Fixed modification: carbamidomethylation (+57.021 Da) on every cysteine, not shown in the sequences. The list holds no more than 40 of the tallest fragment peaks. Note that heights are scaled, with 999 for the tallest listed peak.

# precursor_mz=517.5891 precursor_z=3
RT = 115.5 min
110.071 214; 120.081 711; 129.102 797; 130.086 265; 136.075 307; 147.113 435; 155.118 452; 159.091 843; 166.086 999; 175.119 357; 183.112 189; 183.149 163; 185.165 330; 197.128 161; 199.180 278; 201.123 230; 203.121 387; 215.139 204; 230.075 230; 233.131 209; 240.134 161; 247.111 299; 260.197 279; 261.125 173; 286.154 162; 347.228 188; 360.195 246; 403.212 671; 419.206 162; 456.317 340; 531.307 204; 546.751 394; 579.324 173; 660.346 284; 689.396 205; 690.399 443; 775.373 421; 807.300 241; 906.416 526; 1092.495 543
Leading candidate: VM(+15.99)LVWMDEKPMR
Chance of being right: 99%
Mods: oxidation on M2
Elemental formula: C68H111N17O18S3
Theoretical neutral mass: 1549.7455 Da
Share of listed intensity explained: 36%
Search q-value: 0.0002
Order not fixed by the main ion series: V1-M2, P10-M11
Matched peaks:
159.091: imm(W)
175.119: y1
183.112: b2-CH4SO
247.111: b2
360.195: b3
403.212: y3
531.307: y4
546.751: y8++
660.346: y5
775.373: y6
906.416: y7
1092.495: y8

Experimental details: Peptides were generated by digestion with trypsin.